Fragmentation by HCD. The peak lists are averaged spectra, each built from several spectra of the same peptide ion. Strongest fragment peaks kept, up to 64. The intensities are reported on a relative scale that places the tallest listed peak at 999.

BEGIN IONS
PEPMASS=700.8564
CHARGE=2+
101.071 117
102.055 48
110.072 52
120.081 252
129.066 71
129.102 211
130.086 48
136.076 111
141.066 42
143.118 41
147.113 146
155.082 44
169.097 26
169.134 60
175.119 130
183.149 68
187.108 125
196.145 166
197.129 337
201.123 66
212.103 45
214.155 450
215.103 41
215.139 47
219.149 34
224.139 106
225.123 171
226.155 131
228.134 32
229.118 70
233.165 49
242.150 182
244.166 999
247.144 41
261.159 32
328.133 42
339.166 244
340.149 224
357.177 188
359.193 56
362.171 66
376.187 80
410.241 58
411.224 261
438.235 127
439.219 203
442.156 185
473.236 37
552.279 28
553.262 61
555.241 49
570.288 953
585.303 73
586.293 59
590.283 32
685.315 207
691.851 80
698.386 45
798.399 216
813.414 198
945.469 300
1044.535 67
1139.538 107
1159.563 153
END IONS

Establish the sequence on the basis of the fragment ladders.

Neutral mass 1399.698 Da (precursor m/z 700.8564, 2+).

y ladder as read from the C-terminus, with water plus a proton (19.018) as the base:
y1 147.113: +128.095 = K
y2 244.166: +97.053 = P
y3 359.193: +115.027 = D
y4 473.236: +114.043 = N
y5 570.288: +97.052 = P
y6 685.315: +115.027 = D
y7 798.399: +113.084 = L/I
y8 945.469: +147.070 = F
y9 1044.535: +99.066 = V
y10 1159.563: +115.028 = D
Delta mass, final y ion to intact peptide (MH+): 241.14 = tentatively L/I + Q, order unknown

In the b series, reading runs from the N-terminus and begins at a proton (1.007):
b2 242.150: +241.143 = tentatively L/I + Q, order unknown
b3 357.177: +115.027 = D

Combined: <gap 241.143>DVFLDPNDPK. These steps give only the mass of each gap. I and L are not distinguished.

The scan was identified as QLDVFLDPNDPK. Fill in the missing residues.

Gap 241.143 -> QL (241.143)
Calculated mass 1399.698 Da; observed 1399.698 Da.

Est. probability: 0.99
Peak assignments: 101.071: a_1+; 120.081: Imm-F; 129.102: y_1-H2O+; 130.086: y_1-NH3+; 147.113: y_1+; 187.108: int DV-CO; 201.123: int LD-CO; 212.103: int PN; 214.155: a_2+; 215.103: int DV; 219.149: int VF-CO; 224.139: b_2-H2O+; 225.123: b_2-NH3+; 226.155: y_2-H2O+; 229.118: int LD; 233.165: int FL-CO; 242.150: b_2+; 244.166: y_2+; 247.144: int VF; 261.159: int FL; 339.166: b_3-H2O+; 340.149: b_3-NH3+; 357.177: b_3+; 359.193: y_3+; 362.171: int DVF; 376.187: int FLD; 438.235: b_4-H2O+; 439.219: b_4-NH3+; 442.156: int DPND; 473.236: y_4+; 552.279: y_5-H2O+; 553.262: y_5-NH3+; 570.288: y_5+; 585.303: b_5-H2O+; 586.293: b_5-NH3+; 685.315: y_6+; 691.851: parent-H2O++; 698.386: b_6-H2O+; 798.399: y_7+; 813.414: b_7-H2O+; 945.469: y_8+; 1044.535: y_9+; 1139.538: b_10-H2O+; 1159.563: y_10+